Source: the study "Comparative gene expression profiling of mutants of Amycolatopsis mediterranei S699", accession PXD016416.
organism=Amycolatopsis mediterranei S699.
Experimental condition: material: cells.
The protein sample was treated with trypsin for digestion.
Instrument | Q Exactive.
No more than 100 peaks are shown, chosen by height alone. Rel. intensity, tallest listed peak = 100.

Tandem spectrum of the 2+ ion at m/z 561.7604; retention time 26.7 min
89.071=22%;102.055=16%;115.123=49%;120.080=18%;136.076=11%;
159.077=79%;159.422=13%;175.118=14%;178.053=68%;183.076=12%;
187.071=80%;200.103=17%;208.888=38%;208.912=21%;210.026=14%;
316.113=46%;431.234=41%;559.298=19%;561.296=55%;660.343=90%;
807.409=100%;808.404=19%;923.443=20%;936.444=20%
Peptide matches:
1. DAEFTQNAAR [confident]
Modifications: none; Chemical formula: C46H71N15O18; Monoisotopic mass: 1121.5102 Da; Precursor mass error: -3.5 ppm; Bonds covered: 6 of 9; Protein match: DNA repair ATPase (RAM_12125, A0A9R0NUP5); Residues the ladder does not order: D1-A2, N7-A9
Peak annotations: 175.118 [y1]; 431.234 [y4]; 559.298 [y5]; 660.343 [y6]; 807.409 [y7]; 936.444 [y8]; 187.071 [b2]; 316.113 [b3]; 159.077 [a2]; 102.055 [E immonium]; 120.080 [F immonium]